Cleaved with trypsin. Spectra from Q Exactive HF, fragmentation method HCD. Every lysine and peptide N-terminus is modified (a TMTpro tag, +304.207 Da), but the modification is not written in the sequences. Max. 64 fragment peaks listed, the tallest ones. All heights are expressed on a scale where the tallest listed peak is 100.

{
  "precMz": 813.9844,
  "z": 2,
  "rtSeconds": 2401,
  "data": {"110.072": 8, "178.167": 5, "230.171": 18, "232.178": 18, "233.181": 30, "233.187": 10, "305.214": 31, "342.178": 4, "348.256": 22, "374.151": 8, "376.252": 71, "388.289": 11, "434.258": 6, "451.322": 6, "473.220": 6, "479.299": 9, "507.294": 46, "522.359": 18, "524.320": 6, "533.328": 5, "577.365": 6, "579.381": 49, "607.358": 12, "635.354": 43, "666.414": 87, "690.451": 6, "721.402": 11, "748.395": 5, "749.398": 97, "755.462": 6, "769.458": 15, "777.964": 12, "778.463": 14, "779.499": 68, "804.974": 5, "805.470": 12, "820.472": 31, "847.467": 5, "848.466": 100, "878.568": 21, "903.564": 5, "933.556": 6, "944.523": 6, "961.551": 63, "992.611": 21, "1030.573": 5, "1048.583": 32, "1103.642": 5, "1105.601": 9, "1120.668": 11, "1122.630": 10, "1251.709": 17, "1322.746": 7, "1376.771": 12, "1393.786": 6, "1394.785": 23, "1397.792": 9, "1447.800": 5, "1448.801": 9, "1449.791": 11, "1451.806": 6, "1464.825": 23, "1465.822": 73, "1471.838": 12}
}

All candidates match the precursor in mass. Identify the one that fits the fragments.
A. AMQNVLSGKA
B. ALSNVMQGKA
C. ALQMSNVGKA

Option A. Number of matched b and y ions: 17 for A, 7 for B and 7 for C.

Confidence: firm, 99%
Marked peaks: tag ion 305.214 | int. QNV 342.178 | a1 348.256 | int. MQN 374.151 | b1 376.252 | int. MQNV 473.220 | a2 479.299 | b2 507.294 | y2 522.359 | int. SGK 577.365 | y3 579.381 | a3 607.358 | b3 635.354 | y4 666.414 | int. LSGK 690.451 | a4 721.402 | b4 749.398 | b9^2 769.458 | y5 779.499 | precursor-H2O^2 804.974 | precursor-NH3^2 805.470 | a5 820.472 | b5 848.466 | y6 878.568 | a6 933.556 | b6-NH3 944.523 | b6 961.551 | y7 992.611 | b7-H2O 1030.573 | b7 1048.583 | y8-NH3 1103.642 | b8 1105.601 | y8 1120.668 | y9 1251.709